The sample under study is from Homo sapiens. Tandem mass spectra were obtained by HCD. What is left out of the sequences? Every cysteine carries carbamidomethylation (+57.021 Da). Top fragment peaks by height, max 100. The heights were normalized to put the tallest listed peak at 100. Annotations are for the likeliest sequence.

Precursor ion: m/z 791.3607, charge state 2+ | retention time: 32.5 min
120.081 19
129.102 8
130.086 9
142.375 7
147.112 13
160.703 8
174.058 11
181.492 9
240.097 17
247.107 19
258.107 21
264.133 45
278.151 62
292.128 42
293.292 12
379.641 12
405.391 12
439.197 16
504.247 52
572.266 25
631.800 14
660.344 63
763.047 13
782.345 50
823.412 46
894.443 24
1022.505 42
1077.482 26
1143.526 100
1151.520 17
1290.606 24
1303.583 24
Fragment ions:
y1 147.112
y2 278.151
y4 504.247
y5 660.344
y6 823.412
y7 894.443
y8 1022.505
y1-H2O 129.102
y1-NH3 130.086
parent-H2O 2+ 782.345
int. EQ-H2O 240.097
int. EQ 258.107
Best candidate: [Carbamyl]-MEQQQAYRPEMK (prob. 0.98)
PTMs: carbamylation on the N-terminus | Formula: C65H104N20O22S2 | Calculated monoisotopic mass: 1580.7075 Da | Precursor mass error: -0.4 ppm | Share of listed intensity explained: 47% | Protein: Heterogeneous nuclear ribonucleoprotein U-like protein 1 (HNRNPUL1, Q9BUJ2) | Residues whose order the peaks leave open: M1-Q4, P9-E10